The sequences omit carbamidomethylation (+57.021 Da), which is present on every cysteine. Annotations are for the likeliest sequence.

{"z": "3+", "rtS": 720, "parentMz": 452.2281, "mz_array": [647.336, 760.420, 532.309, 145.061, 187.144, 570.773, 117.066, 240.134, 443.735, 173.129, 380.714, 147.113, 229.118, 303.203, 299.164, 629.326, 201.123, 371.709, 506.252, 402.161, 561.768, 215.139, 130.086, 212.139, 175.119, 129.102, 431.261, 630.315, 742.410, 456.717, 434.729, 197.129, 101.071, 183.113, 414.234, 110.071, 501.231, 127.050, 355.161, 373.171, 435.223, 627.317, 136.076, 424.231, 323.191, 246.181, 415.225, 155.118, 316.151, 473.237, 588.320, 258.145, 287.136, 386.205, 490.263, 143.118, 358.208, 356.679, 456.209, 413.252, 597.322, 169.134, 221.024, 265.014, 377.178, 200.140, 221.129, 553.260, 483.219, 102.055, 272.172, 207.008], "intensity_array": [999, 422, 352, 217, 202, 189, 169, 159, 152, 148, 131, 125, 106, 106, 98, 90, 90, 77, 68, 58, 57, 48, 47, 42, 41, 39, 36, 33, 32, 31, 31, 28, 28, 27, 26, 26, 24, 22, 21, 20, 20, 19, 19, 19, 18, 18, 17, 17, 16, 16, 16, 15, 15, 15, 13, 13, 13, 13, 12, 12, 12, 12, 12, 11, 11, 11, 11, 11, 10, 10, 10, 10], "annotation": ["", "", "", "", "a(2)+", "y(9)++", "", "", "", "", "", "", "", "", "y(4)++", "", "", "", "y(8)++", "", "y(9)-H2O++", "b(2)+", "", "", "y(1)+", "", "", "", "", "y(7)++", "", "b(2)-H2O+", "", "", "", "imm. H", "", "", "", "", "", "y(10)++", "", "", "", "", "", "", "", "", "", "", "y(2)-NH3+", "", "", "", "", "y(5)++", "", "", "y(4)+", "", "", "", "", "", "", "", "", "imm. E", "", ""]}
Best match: TLEVAEDHRER
How sure: 99%
PTMs: none
Chemical formula: C55H91N19O21
Mass error: -0.9 ppm
Explained intensity: 17%
Bonds covered: 7 of 10
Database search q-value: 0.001
Source protein: Ribonuclease J (rnj, D6BA17)
Neutral mass: 1353.662 Da
Specificity: one end was not made by the enzyme
Order not fixed by the main ion series: A5-E6, H8-E10

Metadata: The sample was digested using trypsin. Measured on Orbitrap Exploris 480 (HCD).